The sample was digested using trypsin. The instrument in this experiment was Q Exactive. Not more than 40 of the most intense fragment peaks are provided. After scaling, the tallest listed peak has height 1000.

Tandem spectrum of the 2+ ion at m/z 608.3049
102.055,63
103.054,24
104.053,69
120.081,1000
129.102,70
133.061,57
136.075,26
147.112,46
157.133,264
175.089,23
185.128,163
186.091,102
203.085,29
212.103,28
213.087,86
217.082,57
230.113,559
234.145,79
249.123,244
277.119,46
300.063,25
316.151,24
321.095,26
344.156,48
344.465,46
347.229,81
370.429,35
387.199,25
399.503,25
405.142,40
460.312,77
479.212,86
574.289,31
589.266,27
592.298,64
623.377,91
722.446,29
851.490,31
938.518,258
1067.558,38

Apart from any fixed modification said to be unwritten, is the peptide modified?
No reportable modification.

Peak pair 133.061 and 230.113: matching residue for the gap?
Peak-to-peak difference 97.052; matches proline (P), residue mass 97.053.

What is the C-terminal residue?
Asparagine (N).

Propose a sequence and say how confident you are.
AIMASDLGLNPN (prob. 99%)

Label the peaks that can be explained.
104.053 -> immonium M, 133.061 -> y1, 157.133 -> a2, 185.128 -> b2, 212.103 -> y2-H2O, 213.087 -> y2-NH3, 230.113 -> y2, 316.151 -> SDL internal, 344.156 -> y3, 405.142 -> MASD internal, 589.266 -> b6

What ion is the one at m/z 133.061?
The peak at m/z 133.061 is assigned to y1, which represents the last residue (N), charge 1+.

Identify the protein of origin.
Ribosome-recycling factor (frr, P0A807, Escherichia coli), residues 81 to 92.

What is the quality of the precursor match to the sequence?
-1.0 ppm, based on a calculated m/z of 608.3055.

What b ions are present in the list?
b2 and b6.